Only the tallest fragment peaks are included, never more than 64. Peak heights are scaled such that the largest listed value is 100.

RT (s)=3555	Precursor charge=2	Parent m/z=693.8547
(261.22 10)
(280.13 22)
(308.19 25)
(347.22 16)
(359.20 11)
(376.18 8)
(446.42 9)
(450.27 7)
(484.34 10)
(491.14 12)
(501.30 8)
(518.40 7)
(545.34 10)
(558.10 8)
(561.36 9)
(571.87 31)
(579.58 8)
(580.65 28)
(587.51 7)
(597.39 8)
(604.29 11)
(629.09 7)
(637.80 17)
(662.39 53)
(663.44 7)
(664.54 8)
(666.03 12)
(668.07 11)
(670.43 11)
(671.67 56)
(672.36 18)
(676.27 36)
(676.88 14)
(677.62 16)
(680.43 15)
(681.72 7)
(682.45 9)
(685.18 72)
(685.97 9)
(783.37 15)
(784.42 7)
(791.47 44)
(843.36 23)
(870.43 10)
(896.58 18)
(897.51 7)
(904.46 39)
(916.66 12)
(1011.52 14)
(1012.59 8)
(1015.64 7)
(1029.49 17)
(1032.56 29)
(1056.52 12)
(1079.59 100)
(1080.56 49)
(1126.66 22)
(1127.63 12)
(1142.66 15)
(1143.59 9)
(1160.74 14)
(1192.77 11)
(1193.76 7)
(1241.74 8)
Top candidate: [Carbamidomethyl]-HIYAQIIDDNK
Chance of being right: 60%
Not ruled out: H[Carbamidomethyl]IYAQIIDDNK (30%)
The site of the modification is ambiguous.
Identified fragments, taking the likeliest candidate:
261.22  y2
376.18  y3
491.14  y4
604.29  y5
916.66  y8
1079.59  y9
1192.77  y10
308.19  b2
670.43  b5
783.37  b6
896.58  b7
1011.52  b8
1126.66  b9
280.13  a2
359.20  y3-NH3 or y6++
685.18  parent-H2O++
784.42  b6 13C
897.51  b7 13C
1012.59  b8 13C
1080.56  y9 13C
1127.63  b9 13C
1193.76  y10 13C

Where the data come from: Organism: Staphylococcus aureus subsp. aureus str. Newman. Protease: trypsin. Frag. method: CID. Expect fragment mass errors of up to 0.5 m/z.